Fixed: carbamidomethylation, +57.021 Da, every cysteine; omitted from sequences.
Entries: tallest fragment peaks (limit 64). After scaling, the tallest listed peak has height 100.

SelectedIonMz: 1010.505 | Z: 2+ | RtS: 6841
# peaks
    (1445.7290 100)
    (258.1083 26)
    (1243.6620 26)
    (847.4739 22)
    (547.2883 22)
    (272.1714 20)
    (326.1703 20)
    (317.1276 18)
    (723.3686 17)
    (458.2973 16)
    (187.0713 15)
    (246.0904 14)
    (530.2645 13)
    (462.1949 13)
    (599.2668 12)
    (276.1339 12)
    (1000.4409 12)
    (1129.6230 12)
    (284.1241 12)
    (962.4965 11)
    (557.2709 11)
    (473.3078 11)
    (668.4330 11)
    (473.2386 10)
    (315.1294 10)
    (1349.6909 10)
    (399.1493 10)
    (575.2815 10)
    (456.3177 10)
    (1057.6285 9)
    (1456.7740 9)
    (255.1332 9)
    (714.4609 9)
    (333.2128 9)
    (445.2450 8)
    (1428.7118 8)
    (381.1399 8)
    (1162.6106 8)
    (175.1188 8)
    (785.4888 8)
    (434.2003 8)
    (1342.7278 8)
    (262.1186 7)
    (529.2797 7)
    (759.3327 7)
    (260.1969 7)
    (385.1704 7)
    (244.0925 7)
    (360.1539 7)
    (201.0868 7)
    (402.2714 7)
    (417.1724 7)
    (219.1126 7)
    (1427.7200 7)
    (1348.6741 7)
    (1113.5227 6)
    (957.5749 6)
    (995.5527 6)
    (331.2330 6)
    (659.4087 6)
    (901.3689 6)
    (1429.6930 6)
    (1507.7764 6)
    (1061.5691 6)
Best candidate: EGETFNVNGDTAAGAIAAALK [99%]
Modifications: none | Formula: C86H138N24O32 | Monoisotopic mass: 2018.9909 Da | Share of listed intensity explained: 17% | Cleavages seen: 11 of 20 | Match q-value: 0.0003 | Organism: Ruegeria pomeroyi | Precursor neutral mass: 2018.995 Da | Order taken from the database: E1-G2, E3-F5, G9-D10, T11-A12, A13-I16, L20-K21
Marked peaks: 260.1969 y_2, 331.2330 y_3, 402.2714 y_4, 473.3078 y_5, 785.4888 y_9, 957.5749 y_11, 1129.6230 y_13, 1243.6620 y_14, 1342.7278 y_15, 1456.7740 y_16, 187.0713 b_2, 399.1493 b_4-H2O, 759.3327 b_7-H2O
Probably mixed in: GEAFGIPGETVDGMNVLSVK [z=2] - 258.1083 b_3, 333.2128 y_3, 462.1949 b_5, 575.2815 b_6, 659.4087 y_6, 847.4739 y_8, 962.4965 y_9, 1061.5691 y_10, 1162.6106 y_11, 1348.6741 y_13, 1445.7290 y_14

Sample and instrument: The study's record names Alteromonas macleodii and Ruegeria pomeroyi DSS-3. Recorded for this sample: strain: DSS-3; material: cells; medium: glucose + acetate. enzyme=trypsin. The mass spectrometer used for acquisition was Orbitrap Fusion.